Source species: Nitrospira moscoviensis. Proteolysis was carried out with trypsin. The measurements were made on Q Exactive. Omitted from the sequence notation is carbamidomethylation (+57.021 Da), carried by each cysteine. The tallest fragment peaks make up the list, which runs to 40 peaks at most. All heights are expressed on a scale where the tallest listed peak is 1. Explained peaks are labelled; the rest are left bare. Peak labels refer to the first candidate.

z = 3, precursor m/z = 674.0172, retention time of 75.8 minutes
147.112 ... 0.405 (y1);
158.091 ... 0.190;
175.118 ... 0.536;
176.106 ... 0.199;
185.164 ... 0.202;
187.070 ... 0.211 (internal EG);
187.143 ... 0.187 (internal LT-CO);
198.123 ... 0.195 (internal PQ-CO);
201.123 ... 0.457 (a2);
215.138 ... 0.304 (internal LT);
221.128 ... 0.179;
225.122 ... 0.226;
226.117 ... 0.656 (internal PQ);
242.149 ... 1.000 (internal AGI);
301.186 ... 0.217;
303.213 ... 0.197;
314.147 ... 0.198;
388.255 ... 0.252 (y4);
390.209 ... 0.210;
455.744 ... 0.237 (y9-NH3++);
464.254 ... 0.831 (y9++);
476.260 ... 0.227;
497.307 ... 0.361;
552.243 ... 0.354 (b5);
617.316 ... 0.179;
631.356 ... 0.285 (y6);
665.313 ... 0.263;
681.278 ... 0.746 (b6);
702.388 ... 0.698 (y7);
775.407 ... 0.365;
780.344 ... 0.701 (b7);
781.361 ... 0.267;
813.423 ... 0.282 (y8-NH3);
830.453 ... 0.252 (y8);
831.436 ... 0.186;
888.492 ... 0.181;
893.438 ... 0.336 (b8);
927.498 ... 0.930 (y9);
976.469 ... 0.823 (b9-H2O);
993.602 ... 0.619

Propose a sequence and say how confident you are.
1. DIEGHEVLTVPQAGWAGIK: 99%

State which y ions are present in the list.
y1, y4, y6, y7, y8 and y9.

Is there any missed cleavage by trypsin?
None were missed.

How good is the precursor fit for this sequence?
Computed m/z 674.0215, giving -6.3 ppm error.

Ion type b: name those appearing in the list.
b5, b6, b7 and b8.